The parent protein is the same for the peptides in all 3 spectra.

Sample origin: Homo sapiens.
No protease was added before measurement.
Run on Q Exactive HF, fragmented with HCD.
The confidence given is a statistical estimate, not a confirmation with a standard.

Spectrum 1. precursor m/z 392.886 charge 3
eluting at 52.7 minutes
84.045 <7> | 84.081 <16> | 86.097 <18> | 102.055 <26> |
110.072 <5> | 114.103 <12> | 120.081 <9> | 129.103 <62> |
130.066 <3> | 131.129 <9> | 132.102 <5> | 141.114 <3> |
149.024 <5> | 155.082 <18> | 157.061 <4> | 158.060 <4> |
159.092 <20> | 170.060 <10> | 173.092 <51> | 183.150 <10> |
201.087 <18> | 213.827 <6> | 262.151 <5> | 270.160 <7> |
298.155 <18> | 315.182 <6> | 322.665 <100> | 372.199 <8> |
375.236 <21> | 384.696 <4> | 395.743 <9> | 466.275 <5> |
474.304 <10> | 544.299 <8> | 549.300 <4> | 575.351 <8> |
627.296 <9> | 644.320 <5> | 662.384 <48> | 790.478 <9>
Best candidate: AEWKSTVSRL
Estimated probability: 0.99
Competing matches: none in contention
Peak identities:
84.05	immonium E-H2O
84.08	immonium K-NH3
86.10	immonium L/I
102.06	immonium E
132.10	y1
159.09	immonium W
173.09	a2
201.09	b2
375.24	y3
395.74	y7++
474.30	y4
544.30	y9-H2O++
575.35	y5
662.38	y6
790.48	y7

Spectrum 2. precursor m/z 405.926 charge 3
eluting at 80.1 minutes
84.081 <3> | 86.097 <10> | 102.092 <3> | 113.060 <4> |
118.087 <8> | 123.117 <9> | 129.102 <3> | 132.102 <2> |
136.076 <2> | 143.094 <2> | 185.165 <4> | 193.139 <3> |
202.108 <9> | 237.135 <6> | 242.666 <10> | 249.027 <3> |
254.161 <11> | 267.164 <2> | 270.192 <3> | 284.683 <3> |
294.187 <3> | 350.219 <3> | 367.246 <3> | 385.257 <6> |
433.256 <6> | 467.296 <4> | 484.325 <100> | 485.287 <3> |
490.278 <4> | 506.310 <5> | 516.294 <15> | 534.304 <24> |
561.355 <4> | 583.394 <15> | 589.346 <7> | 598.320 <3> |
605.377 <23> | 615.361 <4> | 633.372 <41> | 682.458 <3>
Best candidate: RLYTVVPRLV
Estimated probability: 0.99
Competing matches: none in contention
Peak identities:
86.10	immonium L/I
118.09	y1
136.08	immonium Y
242.67	y4++
254.16	int(PR)
270.19	b2
367.25	int(PRL)
433.26	b3
467.30	y4-NH3
484.33	y4
506.31	a4
516.29	b4-H2O
534.30	b4
583.39	y5
605.38	a5
615.36	b5-H2O
633.37	b5
682.46	y6

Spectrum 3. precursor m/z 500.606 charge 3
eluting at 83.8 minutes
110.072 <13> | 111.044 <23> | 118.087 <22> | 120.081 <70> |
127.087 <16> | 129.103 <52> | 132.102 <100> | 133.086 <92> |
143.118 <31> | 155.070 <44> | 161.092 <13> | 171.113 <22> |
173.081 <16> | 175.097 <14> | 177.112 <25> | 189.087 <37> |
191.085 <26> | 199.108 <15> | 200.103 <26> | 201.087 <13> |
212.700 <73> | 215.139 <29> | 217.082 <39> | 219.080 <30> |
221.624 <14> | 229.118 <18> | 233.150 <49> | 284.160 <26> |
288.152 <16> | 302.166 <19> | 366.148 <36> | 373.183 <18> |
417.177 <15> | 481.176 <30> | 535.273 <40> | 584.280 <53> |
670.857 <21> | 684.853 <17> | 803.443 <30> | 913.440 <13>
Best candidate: RESPNITDRWIL
Estimated probability: 0.99
Competing matches: none in contention
Peak identities:
132.10	y1
373.18	b3
535.27	b9++
584.28	b5
684.85	b11++
803.44	y6
913.44	b8

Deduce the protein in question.
Isoleucine--tRNA ligase, cytoplasmic (IARS1, P41252).

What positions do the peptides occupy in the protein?
AEWKSTVSRL (129-138), RESPNITDRWIL (686-697), RLYTVVPRLV (715-724).

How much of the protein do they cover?
32 of 1262 amino acid residues (3%).